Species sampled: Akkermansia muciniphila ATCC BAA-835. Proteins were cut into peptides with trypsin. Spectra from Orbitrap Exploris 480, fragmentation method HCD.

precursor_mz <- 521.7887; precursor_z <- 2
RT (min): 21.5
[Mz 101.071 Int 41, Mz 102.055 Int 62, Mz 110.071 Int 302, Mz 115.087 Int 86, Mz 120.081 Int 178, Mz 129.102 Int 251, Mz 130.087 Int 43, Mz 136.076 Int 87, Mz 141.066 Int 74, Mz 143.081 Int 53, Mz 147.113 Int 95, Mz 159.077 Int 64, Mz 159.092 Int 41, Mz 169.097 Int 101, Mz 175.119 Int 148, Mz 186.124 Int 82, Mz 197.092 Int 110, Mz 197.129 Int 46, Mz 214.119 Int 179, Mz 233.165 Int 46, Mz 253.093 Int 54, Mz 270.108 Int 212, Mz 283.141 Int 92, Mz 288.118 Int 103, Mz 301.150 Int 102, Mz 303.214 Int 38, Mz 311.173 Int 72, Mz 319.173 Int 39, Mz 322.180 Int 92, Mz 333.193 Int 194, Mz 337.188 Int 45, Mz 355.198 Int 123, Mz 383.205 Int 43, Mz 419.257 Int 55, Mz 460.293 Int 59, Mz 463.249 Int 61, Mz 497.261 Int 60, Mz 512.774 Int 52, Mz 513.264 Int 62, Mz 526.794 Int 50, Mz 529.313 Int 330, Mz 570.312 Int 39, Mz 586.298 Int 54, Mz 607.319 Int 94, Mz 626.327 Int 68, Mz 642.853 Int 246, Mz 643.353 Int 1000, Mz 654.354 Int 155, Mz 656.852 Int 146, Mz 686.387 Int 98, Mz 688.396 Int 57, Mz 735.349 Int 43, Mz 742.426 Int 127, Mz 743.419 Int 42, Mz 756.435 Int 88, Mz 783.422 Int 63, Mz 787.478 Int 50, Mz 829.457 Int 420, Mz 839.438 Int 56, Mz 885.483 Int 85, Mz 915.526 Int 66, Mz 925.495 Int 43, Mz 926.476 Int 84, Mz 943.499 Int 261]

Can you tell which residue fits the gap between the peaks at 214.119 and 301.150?
The residue mass of serine (S) is 87.032, which matches the gap of 87.031.

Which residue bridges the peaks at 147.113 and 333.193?
With a residue mass of 186.079, tryptophan (W) matches the gap of 186.080.

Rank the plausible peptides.
VNSVNPVWK
Confidence in the match: 0.99

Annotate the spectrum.
129.102 y1-H2O
130.087 y1-NH3
147.113 y1
159.092 W immonium
186.124 a2
197.092 b2-NH3
197.129 internal-PV
214.119 b2
283.141 b3-H2O
301.150 b3
311.173 internal-VNP
322.180 y5²⁺
333.193 y2
383.205 internal-PVW
463.249 y8-H2O²⁺
529.313 y4
626.327 y5-NH3
643.353 y5
742.426 y6
829.457 y7
925.495 y8-H2O
926.476 y8-NH3
943.499 y8